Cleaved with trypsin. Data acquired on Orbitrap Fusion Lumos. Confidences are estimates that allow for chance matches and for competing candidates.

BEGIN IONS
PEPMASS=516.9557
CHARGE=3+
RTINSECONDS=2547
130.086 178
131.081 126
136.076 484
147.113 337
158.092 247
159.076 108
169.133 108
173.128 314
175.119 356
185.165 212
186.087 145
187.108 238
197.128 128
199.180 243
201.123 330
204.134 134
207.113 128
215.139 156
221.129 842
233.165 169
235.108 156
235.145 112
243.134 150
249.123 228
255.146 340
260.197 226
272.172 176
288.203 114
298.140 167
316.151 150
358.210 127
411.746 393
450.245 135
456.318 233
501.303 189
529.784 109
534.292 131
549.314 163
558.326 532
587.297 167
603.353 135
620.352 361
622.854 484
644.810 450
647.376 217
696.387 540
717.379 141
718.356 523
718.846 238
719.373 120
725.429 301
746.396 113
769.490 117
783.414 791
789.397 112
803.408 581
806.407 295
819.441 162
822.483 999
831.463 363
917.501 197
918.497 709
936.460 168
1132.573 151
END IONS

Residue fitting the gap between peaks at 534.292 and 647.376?
The interval measures 113.084 and matches leucine or isoleucine (L/I), residue mass 113.084.

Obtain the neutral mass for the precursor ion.
1547.845 Da, found by subtracting 1.00728 from the m/z and multiplying the difference by 3.

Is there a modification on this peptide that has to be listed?
No, none.

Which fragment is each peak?
m/z 147.11: y1 +K
m/z 204.13: y2 +G
m/z 501.30: y5 +PTV
m/z 558.33: y6 +G
m/z 803.41: y9 +GGM
m/z 534.29: b4
m/z 647.38: b5 +I
m/z 130.09: y1-NH3
m/z 187.11: y2-NH3
m/z 136.08: immonium Y

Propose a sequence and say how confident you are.
YKLEIVGGMGPTVGK, near certain, 99%

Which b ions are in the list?
b4 and b5.

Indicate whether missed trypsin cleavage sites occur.
1 altogether: after K2.